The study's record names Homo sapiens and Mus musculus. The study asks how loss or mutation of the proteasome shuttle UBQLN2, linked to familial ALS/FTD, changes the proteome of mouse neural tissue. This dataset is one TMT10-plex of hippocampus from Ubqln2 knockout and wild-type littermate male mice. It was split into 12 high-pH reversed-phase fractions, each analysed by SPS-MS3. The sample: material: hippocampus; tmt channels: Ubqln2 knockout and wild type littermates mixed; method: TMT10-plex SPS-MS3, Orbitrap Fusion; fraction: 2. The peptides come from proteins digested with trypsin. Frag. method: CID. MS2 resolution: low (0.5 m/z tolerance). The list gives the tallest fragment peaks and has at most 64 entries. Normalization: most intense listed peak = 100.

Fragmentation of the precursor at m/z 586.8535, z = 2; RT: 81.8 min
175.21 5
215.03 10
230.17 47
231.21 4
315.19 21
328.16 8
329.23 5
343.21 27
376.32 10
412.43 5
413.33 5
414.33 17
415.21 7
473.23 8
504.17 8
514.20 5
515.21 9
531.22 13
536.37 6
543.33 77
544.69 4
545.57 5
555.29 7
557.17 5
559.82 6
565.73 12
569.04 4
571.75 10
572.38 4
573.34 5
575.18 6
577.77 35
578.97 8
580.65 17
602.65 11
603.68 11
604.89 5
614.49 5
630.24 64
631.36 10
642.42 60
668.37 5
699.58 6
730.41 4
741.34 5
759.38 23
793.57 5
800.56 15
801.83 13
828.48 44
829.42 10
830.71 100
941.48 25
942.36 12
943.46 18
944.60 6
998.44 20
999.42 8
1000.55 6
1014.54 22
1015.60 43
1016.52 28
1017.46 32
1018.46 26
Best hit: [TMT6plex]-IAEVWIGR - 99%
Elemental formula: C52[13C]4H90N13[15N]O13; Monoisotopic mass: 1171.6916 Da; Matched intensity: 57%; Observed mass: 1171.692 Da; Order not fixed by the main ion series: none
Ion assignments:
* 175.21 = y1
* 531.22 = y4
* 630.24 = y5
* 759.38 = y6
* 830.71 = y7
* 343.21 = b1
* 414.33 = b2
* 543.33 = b3
* 642.42 = b4
* 828.48 = b5
* 941.48 = b6
* 998.44 = b7
* 215.03 = y2-NH3
* 328.16 = y3-NH3
* 514.20 = y4-NH3
* 741.34 = y6-H2O
* 315.19 = a1
* 515.21 = a3
* 577.77 = precursor-H2O++
* 631.36 = y5 M+1
* 829.42 = b5 M+1
* 942.36 = b6 M+1
* 999.42 = b7 M+1